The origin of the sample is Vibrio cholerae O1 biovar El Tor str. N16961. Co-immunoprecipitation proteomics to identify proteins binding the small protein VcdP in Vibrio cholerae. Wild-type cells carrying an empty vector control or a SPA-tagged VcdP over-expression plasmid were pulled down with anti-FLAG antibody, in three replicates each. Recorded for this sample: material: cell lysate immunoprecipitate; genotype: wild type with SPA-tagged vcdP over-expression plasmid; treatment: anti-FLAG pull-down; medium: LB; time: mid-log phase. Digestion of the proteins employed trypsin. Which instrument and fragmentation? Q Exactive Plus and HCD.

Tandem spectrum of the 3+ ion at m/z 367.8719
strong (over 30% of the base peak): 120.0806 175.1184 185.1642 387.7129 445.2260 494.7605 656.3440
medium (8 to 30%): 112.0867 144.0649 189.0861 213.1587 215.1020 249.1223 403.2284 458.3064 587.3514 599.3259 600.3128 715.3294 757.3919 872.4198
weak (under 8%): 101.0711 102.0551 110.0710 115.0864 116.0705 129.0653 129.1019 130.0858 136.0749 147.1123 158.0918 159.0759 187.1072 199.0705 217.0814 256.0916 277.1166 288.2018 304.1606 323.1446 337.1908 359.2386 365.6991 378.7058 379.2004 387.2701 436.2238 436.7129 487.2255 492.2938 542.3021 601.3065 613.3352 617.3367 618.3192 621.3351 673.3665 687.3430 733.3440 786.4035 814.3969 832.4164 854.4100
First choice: IVDTGGRVER
Match confidence: 0.99
Monoisotopic mass: 1100.5938 Da
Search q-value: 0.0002
Taxon: Vibrio cholerae
Precursor neutral mass: 1100.594 Da
Order taken from the database: G5-R7
Explained peaks: 175.1184 [y1], 304.1606 [y2], 403.2284 [y3], 673.3665 [y6], 337.1908 [y6²⁺], 387.7129 [y7²⁺], 445.2260 [y8²⁺], 494.7605 [y9²⁺], 213.1587 [b2], 158.0918 [y1-NH3], 542.3021 [y4-NH3], 599.3259 [y5-NH3], 656.3440 [y6-NH3], 757.3919 [y7-NH3], 378.7058 [y7-H2O²⁺], 379.2004 [y7-NH3²⁺], 872.4198 [y8-NH3], 436.2238 [y8-H2O²⁺], 436.7129 [y8-NH3²⁺], 185.1642 [a2], 159.0759 [internal TG], 187.1072 [internal VD-CO], 189.0861 [internal DT-CO], 199.0705 [internal DT-H2O], 215.1020 [internal VD], 217.0814 [internal DT], 102.0551 [imm(E)], 112.0867 [imm(R-NH3)]